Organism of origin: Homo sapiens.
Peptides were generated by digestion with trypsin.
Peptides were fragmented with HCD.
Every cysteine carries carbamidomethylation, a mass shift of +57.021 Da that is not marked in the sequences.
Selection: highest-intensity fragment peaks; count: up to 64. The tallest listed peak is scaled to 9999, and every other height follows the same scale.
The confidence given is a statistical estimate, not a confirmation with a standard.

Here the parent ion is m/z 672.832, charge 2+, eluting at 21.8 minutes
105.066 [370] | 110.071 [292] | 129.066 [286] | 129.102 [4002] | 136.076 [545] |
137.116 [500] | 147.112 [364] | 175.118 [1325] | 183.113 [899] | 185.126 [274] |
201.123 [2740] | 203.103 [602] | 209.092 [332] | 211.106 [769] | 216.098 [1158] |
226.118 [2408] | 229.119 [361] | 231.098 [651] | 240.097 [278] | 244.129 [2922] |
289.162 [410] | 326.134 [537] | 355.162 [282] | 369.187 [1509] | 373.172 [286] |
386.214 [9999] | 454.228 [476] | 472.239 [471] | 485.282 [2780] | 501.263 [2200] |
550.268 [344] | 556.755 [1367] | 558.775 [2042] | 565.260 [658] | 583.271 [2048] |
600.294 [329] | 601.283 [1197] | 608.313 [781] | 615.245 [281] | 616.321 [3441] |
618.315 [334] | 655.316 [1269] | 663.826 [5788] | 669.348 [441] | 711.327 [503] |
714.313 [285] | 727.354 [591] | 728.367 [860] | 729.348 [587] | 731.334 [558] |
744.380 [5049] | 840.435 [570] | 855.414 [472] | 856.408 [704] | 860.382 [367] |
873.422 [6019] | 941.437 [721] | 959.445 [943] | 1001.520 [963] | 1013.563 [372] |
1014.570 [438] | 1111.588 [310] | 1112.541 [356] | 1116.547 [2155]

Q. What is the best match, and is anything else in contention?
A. EVDKEQMVPNR
ID confidence: 0.99

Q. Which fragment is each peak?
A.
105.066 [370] [n/a] | 110.071 [292] [n/a] | 129.066 [286] [n/a] | 129.102 [4002] [n/a] | 136.076 [545] [n/a] |
137.116 [500] [n/a] | 147.112 [364] [n/a] | 175.118 [1325] [y1] | 183.113 [899] [n/a] | 185.126 [274] [n/a] |
201.123 [2740] [a2] | 203.103 [602] [n/a] | 209.092 [332] [n/a] | 211.106 [769] [b2-H2O] | 216.098 [1158] [n/a] |
226.118 [2408] [n/a] | 229.119 [361] [b2] | 231.098 [651] [n/a] | 240.097 [278] [n/a] | 244.129 [2922] [internal DK] |
289.162 [410] [y2] | 326.134 [537] [b3-H2O] | 355.162 [282] [internal DKE-H2O] | 369.187 [1509] [y3-NH3] | 373.172 [286] [internal DKE] |
386.214 [9999] [y3] | 454.228 [476] [b4-H2O] | 472.239 [471] [b4] | 485.282 [2780] [y4] | 501.263 [2200] [y8 2+] |
550.268 [344] [y9-NH3 2+] | 556.755 [1367] [n/a] | 558.775 [2042] [y9 2+] | 565.260 [658] [n/a] | 583.271 [2048] [b5-H2O] |
600.294 [329] [n/a] | 601.283 [1197] [b5] | 608.313 [781] [y10 2+] | 615.245 [281] [n/a] | 616.321 [3441] [y5] |
618.315 [334] [n/a] | 655.316 [1269] [n/a] | 663.826 [5788] [precursor-H2O 2+] | 669.348 [441] [n/a] | 711.327 [503] [b6-H2O] |
714.313 [285] [n/a] | 727.354 [591] [y6-NH3] | 728.367 [860] [n/a] | 729.348 [587] [b6] | 731.334 [558] [n/a] |
744.380 [5049] [y6] | 840.435 [570] [n/a] | 855.414 [472] [y7-H2O] | 856.408 [704] [n/a] | 860.382 [367] [b7] |
873.422 [6019] [y7] | 941.437 [721] [b8-H2O] | 959.445 [943] [b8] | 1001.520 [963] [y8] | 1013.563 [372] [n/a] |
1014.570 [438] [n/a] | 1111.588 [310] [n/a] | 1112.541 [356] [n/a] | 1116.547 [2155] [y9]

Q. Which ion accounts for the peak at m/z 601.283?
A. The peak at m/z 601.283 is the ion b5, which here means the first 5 residues (EVDKE), charge 1+.

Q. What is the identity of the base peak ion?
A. The peak at m/z 386.214 is assigned to y3, which represents the last 3 residues (PNR), charge 1+.

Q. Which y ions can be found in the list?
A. y1, y2, y3, y4, y5, y6, y7, y8, y9 and y10.